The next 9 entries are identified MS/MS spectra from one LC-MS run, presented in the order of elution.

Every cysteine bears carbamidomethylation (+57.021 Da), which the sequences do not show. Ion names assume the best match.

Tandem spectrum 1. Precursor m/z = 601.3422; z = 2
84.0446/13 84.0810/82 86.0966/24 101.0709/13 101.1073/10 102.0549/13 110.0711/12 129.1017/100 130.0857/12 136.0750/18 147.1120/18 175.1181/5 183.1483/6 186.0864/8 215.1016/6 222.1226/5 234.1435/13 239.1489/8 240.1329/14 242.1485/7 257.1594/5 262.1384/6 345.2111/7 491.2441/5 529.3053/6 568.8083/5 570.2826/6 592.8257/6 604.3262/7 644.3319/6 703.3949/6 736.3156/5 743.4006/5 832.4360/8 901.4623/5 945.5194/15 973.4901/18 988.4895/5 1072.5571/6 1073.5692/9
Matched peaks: y1-H2O+ (129.1017) | imm. K-NH3 (84.0810) | imm. L/I (86.0966) | y1+ (147.1120) | y8+ (945.5194) | b2-NH3+ (240.1329) | imm. E (102.0549) | y2+ (234.1435) | imm. E-H2O (84.0446) | imm. Q (101.0709) | y1-NH3+ (130.0857) | a1+ (101.1073) | y9+ (1073.5692) | b2-H2O+ (239.1489) | y7+ (832.4360) | y5+ (604.3262) | prec-NH3++ (592.8257) | y6+ (703.3949) | b2+ (257.1594) | y4+ (491.2441)
Putative peptide: KQIEVLQESK (very high)
Modifications: none
Explained intensity: 72%
Cleavages seen: 8 of 9
Neutral mass: 1200.670 Da

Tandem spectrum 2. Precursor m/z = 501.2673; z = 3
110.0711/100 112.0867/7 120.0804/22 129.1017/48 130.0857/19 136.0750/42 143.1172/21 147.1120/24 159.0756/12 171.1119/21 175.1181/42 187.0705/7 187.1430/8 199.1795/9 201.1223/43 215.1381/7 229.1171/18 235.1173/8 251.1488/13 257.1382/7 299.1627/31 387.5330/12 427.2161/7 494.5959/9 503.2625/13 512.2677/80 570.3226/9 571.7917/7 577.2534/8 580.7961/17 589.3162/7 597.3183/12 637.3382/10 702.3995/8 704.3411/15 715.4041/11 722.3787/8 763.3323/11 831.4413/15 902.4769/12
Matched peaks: imm. H (110.0711) | y8++ (512.2677) | a2+ (201.1223) | y1+ (175.1181) | y4++ (299.1627) | b2+ (229.1171) | y9++ (580.7961) | y8-H2O++ (503.2625) | int LH (251.1488) | y4+ (597.3183) | y9+++ (387.5330) | y10++ (637.3382) | int HP (235.1173) | int TI-CO (187.1430) | int PTID (427.2161) | int TI (215.1381) | imm. R-NH3 (112.0867) | y9-H2O++ (571.7917)
Putative peptide: DLLHPTIDHERR (high)
Modifications: none
Explained intensity: 56%
Cleavages seen: 5 of 11
Neutral mass: 1500.780 Da

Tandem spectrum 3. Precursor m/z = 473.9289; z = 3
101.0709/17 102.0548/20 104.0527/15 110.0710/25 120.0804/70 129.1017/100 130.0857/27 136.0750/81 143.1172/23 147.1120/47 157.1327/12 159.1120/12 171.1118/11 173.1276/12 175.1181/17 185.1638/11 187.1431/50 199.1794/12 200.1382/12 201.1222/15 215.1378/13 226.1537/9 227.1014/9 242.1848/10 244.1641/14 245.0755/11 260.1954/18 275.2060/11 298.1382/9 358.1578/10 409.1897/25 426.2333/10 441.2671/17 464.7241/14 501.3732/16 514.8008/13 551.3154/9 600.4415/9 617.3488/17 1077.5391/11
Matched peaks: y1-H2O+ (129.1017) | imm. Y (136.0750) | y3++ (187.1431) | y1+ (147.1120) | y1-NH3+ (130.0857) | imm. E (102.0548) | y2+ (260.1954) | imm. Q (101.0709) | a2+ (185.1638) | y2-H2O+ (242.1848)
Putative peptide: LVQTEYSPELLK (high)
Modifications: none
Explained intensity: 45%
Cleavages seen: 3 of 11
Neutral mass: 1418.765 Da

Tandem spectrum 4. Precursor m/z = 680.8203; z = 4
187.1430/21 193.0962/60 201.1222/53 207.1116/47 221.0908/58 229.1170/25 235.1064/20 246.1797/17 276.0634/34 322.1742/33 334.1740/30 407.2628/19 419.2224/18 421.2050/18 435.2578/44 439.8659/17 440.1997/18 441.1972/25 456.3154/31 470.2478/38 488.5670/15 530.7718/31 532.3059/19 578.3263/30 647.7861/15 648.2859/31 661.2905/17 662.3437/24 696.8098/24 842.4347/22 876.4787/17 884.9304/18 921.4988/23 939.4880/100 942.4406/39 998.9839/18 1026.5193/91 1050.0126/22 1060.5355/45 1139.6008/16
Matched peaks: a2+ (207.1116) | y17++ (942.4406) | y6+ (662.3437) | b2+ (235.1064) | y18++ (998.9839) | y16++ (884.9304) | y8+ (876.4787)
Putative peptide: YACDLTLDSDTAHHMLTLSEGNKK (high)
Modifications: only the fixed ones
Explained intensity: 15%
Cleavages seen: 6 of 23
Neutral mass: 2719.252 Da

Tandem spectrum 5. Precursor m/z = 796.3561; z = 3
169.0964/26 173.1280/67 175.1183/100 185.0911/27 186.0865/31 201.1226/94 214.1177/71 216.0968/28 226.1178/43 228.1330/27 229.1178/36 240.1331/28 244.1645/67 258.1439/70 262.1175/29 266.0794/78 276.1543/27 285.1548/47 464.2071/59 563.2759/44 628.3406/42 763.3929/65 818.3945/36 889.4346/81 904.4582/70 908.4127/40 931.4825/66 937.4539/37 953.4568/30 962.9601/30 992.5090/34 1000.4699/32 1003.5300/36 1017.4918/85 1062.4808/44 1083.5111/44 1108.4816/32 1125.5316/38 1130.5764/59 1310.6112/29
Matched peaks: y1+ (175.1183) | b2+ (201.1226) | a2+ (173.1280) | y9+ (931.4825) | y7+ (763.3929) | y4+ (464.2071) | y5+ (563.2759)
Putative peptide: SLSMTPECYSADNPASLVSSDR (high)
Modifications: only the fixed ones
Explained intensity: 26%
Cleavages seen: 6 of 21
Neutral mass: 2386.046 Da

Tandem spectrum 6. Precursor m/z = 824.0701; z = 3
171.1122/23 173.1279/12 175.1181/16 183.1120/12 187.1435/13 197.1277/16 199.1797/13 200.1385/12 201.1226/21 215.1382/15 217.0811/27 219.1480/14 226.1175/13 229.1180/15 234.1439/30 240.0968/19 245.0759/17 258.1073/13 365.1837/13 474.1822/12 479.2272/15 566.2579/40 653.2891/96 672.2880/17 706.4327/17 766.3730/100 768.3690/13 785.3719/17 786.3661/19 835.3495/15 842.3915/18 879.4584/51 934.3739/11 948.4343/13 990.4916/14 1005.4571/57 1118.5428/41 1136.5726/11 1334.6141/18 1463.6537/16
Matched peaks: y7+ (766.3730) | y6+ (653.2891) | b9+ (1005.4571) | y8+ (879.4584) | b10+ (1118.5428) | y5+ (566.2579) | y2+ (234.1439) | int TD (217.0811) | b2+ (171.1122) | int LS (201.1226) | int EQ-H2O (240.0968) | b12+ (1334.6141) | b8+ (842.3915) | int DE (245.0759) | b6+ (672.2880) | b7+ (785.3719) | int IT-H2O (197.1277) | b13+ (1463.6537) | y4+ (479.2272) | int IT (215.1382) | y9-NH3+ (990.4916) | y3+ (365.1837) | int IT-CO (187.1435) | int EQ (258.1073) | int LS-H2O (183.1120) | int TDEQ (474.1822) | int LS-CO (173.1279)
Putative peptide: AVCGFHLGYITDEQLLSSNMSK (high)
Modifications: only the fixed ones
Explained intensity: 80%
Cleavages seen: 15 of 21
Neutral mass: 2469.188 Da

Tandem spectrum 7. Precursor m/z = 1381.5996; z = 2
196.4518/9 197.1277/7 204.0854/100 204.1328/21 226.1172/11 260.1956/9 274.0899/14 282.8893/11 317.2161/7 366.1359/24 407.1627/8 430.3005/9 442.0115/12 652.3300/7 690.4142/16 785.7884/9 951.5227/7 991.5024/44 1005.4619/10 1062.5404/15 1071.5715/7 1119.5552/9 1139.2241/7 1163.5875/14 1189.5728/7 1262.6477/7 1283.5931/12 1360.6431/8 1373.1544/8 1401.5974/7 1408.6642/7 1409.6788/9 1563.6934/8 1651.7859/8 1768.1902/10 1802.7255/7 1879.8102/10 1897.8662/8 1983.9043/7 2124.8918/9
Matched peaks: y8+ (991.5024) | y9+ (1062.5404) | y10+ (1163.5875) | y2+ (260.1956) | y12+ M+1 (1409.6788) | y12+ (1408.6642) | y5+ (652.3300) | y17+ (1983.9043)
Putative peptide: MEGESSSASEMLDNMTAPELNDYLK (high)
Modifications: none
Explained intensity: 21%
Cleavages seen: 7 of 24
Neutral mass: 2761.185 Da

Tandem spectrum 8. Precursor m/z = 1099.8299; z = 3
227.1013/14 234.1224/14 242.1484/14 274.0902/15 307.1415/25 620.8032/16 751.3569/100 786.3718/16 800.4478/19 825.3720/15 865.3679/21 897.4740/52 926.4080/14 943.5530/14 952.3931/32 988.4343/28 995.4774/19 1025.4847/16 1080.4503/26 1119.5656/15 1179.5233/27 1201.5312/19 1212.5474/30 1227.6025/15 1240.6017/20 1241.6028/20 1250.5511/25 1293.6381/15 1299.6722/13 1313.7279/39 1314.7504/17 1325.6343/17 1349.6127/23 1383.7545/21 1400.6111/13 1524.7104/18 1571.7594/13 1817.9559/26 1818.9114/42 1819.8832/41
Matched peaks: y9+ (952.3931) | y11+ (1212.5474) | b11+ (1179.5233) | b10+ (1080.4503) | b12+ (1250.5511) | y2+ (307.1415) | y8+ (865.3679) | y12+ (1325.6343) | int AVA (242.1484)
Putative peptide: IDAHEDDVNAVAFADSSSQLLFSGSDDALCK (high)
Modifications: only the fixed ones
Explained intensity: 23%
Cleavages seen: 8 of 30
Neutral mass: 3296.468 Da

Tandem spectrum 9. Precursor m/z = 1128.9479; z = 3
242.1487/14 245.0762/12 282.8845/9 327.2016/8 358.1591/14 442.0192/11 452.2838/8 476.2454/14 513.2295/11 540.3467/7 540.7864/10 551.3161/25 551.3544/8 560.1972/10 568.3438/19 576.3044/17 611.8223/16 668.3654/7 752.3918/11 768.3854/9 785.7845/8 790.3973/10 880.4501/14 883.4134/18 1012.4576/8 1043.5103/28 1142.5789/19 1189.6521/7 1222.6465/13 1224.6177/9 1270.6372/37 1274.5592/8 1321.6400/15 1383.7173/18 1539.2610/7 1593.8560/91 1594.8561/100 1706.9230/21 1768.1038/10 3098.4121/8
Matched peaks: y13+ M+1 (1594.8561) | y13+ (1593.8560) | y10+ (1270.6372) | y8+ (1043.5103) | b5-NH3+ (551.3161) | y14+ (1706.9230) | b5+ (568.3438) | y9+ (1142.5789) | y11+ (1383.7173) | y7+ (880.4501) | y4+ (476.2454) | b2+ (242.1487) | int LDE (358.1591) | b13+ (1222.6465) | int DE (245.0762) | int PAGSAE (513.2295) | y6+ (752.3918) | int PLIQ (452.2838) | int LVN (327.2016) | int PLIQV (551.3544) | a5+ (540.3467)
Putative peptide: QLVNLPAGSAEAALDEVLPLIQVYQYLETAR (high)
Modifications: none
Explained intensity: 71%
Cleavages seen: 12 of 30
Neutral mass: 3383.822 Da

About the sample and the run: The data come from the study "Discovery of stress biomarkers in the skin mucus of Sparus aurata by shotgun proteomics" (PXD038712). Material from Sparus aurata was analysed. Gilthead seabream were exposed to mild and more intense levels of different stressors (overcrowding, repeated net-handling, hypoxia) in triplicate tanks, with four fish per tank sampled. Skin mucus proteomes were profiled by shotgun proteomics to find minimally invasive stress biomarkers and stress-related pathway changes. Digestion was done with trypsin. The experiment used Q Exactive as its mass spectrometer.